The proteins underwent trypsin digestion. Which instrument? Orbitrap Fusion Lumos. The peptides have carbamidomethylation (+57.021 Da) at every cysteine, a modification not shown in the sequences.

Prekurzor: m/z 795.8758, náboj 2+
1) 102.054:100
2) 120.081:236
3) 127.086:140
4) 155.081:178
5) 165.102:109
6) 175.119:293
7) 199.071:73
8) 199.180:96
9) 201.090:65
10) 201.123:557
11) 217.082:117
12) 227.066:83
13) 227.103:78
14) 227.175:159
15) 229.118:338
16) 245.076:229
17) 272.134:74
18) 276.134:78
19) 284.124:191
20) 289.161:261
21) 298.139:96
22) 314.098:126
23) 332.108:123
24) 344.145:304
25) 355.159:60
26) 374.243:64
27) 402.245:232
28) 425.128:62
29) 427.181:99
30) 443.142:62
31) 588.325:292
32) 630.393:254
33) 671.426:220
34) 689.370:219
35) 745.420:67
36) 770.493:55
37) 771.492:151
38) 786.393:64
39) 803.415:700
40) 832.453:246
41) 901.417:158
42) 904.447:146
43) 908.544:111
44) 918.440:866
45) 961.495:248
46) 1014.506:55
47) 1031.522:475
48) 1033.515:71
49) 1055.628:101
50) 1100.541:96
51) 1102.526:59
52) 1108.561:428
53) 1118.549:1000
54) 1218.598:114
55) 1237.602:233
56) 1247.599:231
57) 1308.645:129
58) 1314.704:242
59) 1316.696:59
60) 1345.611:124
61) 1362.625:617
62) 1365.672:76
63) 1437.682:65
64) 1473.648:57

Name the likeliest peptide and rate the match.
VEDESLDNTWLNR (99%)

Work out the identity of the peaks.
1118.55 y9 | 918.44 y7 | 803.42 y6 | 1362.63 y11 | 201.12 a2 | 1031.52 y8 | 229.12 b2 | 344.15 b3 | 175.12 y1 | 588.33 y4 | 289.16 y2 | 402.25 y3 | 1247.60 y10 | 245.08 internal-ED | 689.37 y5 | 901.42 y7-NH3 | 314.10 internal-DES-H2O | 1345.61 y11-NH3 | 332.11 internal-DES | 217.08 internal-ES | 102.05 immonium E | 1100.54 y9-H2O | 227.07 internal-ED-H2O | 272.13 y2-NH3 | 199.07 internal-ES-H2O | 786.39 y6-NH3 | 1473.65 y12-H2O | 1014.51 y8-NH3
Another precursor seems to contribute: ILFVSQGSEIASQGR, charge 2, m/z 796.43; its peaks: 227.18 b2 | 374.24 b3 | 745.42 b7 | 832.45 b8 | 904.45 y9 | 961.50 b9 | 1218.60 y12 | 1365.67 y13